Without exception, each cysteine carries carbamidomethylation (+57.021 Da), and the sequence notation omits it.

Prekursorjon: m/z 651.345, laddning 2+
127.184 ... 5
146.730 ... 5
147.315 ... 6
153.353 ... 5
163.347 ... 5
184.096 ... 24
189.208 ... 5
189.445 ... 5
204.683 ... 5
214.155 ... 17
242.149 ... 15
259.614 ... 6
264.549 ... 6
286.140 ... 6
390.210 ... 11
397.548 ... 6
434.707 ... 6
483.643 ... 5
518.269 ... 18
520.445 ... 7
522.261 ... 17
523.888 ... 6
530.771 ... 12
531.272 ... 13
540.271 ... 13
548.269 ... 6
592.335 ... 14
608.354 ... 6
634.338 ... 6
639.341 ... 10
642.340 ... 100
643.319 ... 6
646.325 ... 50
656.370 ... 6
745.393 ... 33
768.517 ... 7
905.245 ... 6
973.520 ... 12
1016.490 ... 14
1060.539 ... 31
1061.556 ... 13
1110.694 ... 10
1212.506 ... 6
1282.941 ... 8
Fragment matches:
  390.210 y4
  518.269 y5
  646.325 y6
  745.393 y7
  973.520 y8
  1060.539 y9
  530.771 y9^2
  242.149 b2
  656.370 b5
  522.261 y9-NH3^2
  540.271 b4-NH3
  639.341 b5-NH3
  214.155 a2
  642.340 parent-H2O^2
  531.272 y9^2 M+1
Shortlist:
#1 QLSK[Succinyl]VQQTGGR, 99%
Molecular formula: C53H92N18O20
Calculated monoisotopic mass: 1300.6735 Da
Share of listed intensity explained: 62%
Backbone bonds with an ion: 6 of 10
From protein: Prohibitin-2 (PHB2, P50085)
Residues: 18-28
Order not fixed by the main ion series: Q1-L2, T8-R11

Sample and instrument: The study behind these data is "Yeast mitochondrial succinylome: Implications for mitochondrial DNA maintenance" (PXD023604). The sample comes from Saccharomyces cerevisiae. The sample: material: mitochondria (mitoplasts); genotype: wild type; extract: anti-succinyllysine enrichment. Enzyme: trypsin. How were the spectra acquired? On LTQ Orbitrap Elite, using HCD.